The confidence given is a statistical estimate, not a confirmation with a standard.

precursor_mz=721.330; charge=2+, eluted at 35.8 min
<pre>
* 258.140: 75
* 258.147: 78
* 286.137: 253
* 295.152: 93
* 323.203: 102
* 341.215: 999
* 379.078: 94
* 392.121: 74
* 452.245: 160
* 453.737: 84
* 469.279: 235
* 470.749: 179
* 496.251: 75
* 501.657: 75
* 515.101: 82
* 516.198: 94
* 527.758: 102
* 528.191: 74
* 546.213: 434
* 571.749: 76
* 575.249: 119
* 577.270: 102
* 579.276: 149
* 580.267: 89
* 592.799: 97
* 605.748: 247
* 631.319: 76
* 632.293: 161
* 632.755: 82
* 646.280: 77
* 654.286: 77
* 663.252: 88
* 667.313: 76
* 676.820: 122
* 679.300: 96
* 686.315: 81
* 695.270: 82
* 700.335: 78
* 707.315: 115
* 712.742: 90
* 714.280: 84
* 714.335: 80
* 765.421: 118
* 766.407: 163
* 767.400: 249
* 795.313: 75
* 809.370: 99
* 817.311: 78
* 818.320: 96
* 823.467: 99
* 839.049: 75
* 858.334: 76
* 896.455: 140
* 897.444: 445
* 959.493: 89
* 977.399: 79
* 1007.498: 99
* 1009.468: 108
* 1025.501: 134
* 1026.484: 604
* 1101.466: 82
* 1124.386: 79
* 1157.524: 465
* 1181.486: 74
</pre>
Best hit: DAVMEMNS[-18.0106]IQPPK, probability 85%; or none of these, probability 15%
Mods: dehydration on S8; Chemical formula: C61H100N16O20S2; Intensity explained: 32%; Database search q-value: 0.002; Measured neutral mass: 1440.645 Da
Fragment matches: 258.147 (a3), 286.137 (b3), 323.203 (y3-H2O), 341.215 (y3), 452.245 (y4-NH3), 469.279 (y4), 546.213 (b5), 765.421 (y7), 896.455 (y8), 1007.498 (y9-H2O), 1025.501 (y9), 1101.466 (b10), 1181.486 (b11-NH3)

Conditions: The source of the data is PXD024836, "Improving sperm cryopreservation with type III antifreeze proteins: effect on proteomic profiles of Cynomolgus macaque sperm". Sample conditions: organism: Macaca fascicularis; material: sperm. The protein sample was treated with trypsin for digestion. Data were collected on timsTOF Pro.